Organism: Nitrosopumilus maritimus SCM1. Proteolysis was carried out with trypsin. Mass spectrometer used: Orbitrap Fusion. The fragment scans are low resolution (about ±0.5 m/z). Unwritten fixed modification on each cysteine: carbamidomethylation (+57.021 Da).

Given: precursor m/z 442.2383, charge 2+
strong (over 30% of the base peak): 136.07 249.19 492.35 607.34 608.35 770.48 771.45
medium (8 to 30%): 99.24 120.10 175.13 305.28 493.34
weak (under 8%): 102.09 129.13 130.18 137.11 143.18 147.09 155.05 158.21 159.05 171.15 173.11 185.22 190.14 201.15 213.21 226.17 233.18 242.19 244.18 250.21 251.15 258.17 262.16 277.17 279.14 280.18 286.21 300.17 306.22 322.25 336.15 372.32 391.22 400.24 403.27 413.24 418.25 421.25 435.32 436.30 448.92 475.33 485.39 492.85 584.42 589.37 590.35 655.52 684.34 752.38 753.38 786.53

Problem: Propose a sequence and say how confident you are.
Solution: IYDGIFR
How sure: very strong, 99%
Alternatives: none found

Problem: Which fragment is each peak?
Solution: 120.10 [imm. F]; 136.07 [imm. Y]; 158.21 [y1-NH3]; 175.13 [y1]; 249.19 [a2]; 277.17 [b2]; 305.28 [y2-NH3]; 322.25 [y2]; 435.32 [y3]; 475.33 [y4-NH3]; 492.35 [y4]; 589.37 [y5-H2O]; 590.35 [y5-NH3]; 607.34 [y5]; 608.35 [y5 isotope]; 753.38 [y6-NH3]; 770.48 [y6]; 771.45 [y6 isotope]